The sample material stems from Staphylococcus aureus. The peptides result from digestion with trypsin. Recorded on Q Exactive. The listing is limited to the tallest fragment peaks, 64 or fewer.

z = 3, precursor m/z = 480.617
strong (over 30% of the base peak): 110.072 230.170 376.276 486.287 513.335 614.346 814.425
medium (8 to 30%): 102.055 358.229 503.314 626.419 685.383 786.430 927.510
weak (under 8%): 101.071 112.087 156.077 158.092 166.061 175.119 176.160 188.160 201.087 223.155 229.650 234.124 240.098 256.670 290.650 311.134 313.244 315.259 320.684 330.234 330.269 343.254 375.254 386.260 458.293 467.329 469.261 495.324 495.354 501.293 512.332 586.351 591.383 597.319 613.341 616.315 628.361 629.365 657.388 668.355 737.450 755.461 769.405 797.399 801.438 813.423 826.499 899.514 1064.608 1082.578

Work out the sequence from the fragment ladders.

The uncharged mass of the precursor at m/z 480.617 (3+) is 1438.829 Da.

y series (read from the C-terminus; start 19.018, water plus a proton):
y1 376.276: +357.258 = K(+229.16)
y2 513.335: +137.059 = H
y3 626.419: +113.084 = L/I
y4 755.461: +129.042 = E
y5 826.499: +71.038 = A
Delta (MH+ - last y): 613.34 = unidentified residues

b series, read from the N-terminus, starting from a proton (1.007):
b1 358.229: +357.222 = Q with the terminal +229.16
b2 486.287: +128.058 = Q
b3 614.346: +128.059 = Q
b4 685.383: +71.037 = A
b5 814.425: +129.042 = E
b6 927.510: +113.085 = L/I
What remains between the final b ion and the whole peptide (MH+, less water)? 494.32 = a gap (could be H + K(+229.16), in either order)

Matched to [TMT6plex]-QQQAELHK[TMT6plex], 1438.830 Da calc. The masses do not tell L from I, so that choice is not read from the ladders.

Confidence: secure, 99%
Identified fragments: 376.276 [y(1)] | 513.335 [y(2)] | 626.419 [y(3)] | 755.461 [y(4)] | 826.499 [y(5)] | 358.229 [b(1)] | 486.287 [b(2)] | 614.346 [b(3)] | 685.383 [b(4)] | 814.425 [b(5)] | 927.510 [b(6)] | 495.324 [y(2)-H2O] | 737.450 [y(4)-H2O] | 1064.608 [y(7)-H2O] | 469.261 [b(2)-NH3] | 597.319 [b(3)-NH3] | 668.355 [b(4)-NH3] | 797.399 [b(5)-NH3] | 330.234 [a(1)] | 458.293 [a(2)] | 586.351 [a(3)] | 657.388 [a(4)] | 786.430 [a(5)] | 899.514 [a(6)] | 201.087 [AE internal] | 101.071 [Imm-Q] | 102.055 [Imm-E] | 110.072 [Imm-H] | 230.170 [cleaved tag]